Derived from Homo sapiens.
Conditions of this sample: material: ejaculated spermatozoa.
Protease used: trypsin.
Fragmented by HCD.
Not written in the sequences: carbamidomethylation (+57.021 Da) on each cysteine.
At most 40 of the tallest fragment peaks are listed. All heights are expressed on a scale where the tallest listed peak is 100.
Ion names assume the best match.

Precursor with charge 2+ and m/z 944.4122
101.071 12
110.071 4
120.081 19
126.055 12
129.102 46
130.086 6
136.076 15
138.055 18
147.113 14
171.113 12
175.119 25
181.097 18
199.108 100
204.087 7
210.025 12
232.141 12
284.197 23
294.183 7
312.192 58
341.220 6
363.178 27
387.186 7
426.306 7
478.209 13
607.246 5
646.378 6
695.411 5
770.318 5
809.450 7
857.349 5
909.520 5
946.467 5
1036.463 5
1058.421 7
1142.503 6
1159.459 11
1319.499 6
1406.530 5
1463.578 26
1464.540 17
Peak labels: y1 (175.119) | y2 (232.141) | y3 (363.178) | y4 (478.209) | y5 (607.246) | y6 (770.318) | y7 (857.349) | y9 (1058.421) | y10 (1159.459) | y11 (1319.499) | y12 (1406.530) | b2 (199.108) | b3 (312.192) | b2-H2O (181.097) | b3-H2O (294.183) | a2 (171.113) | a3 (284.197) | int. GLIG (341.220) | Imm-Y (136.076)
Assignment: [Acetyl]-VGLIGSCTNSSYEDMGR 0.99
Formula: C76H122N22O30S2
Calculated monoisotopic mass: 1886.8139 Da
Error: -2.1 ppm
Explained intensity: 59%
Cleavages seen: 13 of 16
Protein match: Aconitate hydratase, mitochondrial (ACO2, Q99798)
Residues: 379-395
Taxon: Homo sapiens
Precursor neutral mass: 1886.810 Da
Residues whose order the peaks leave open: V1-G2, I4-G5, N9-S10